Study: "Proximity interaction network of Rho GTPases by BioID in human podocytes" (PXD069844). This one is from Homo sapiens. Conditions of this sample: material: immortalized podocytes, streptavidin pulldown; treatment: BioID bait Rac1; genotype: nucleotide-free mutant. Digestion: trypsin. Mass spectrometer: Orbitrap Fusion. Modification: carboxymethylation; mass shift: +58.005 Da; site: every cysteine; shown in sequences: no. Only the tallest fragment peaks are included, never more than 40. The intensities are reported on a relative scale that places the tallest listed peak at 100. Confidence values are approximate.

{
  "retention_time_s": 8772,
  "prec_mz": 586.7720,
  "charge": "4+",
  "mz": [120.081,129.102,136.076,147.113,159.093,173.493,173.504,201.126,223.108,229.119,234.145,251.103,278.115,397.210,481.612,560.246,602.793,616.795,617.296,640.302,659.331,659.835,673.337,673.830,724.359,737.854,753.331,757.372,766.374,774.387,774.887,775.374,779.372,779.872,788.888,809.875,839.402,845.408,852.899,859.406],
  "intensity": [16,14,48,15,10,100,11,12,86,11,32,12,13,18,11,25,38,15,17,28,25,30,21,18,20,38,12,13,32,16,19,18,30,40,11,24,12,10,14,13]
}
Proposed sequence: SYYNVVLQNILETENEYSK + a calcium ion in place of two protons (+37.947 Da) (site open) - toss-up
Fragment ions:
147.11	y1
234.15	y2
397.21	y3
640.30	y5
753.33	y12^2+
809.88	y13^2+
859.41	y14^2+
251.10	b2
129.10	y1-H2O
223.11	a2
136.08	imm. Y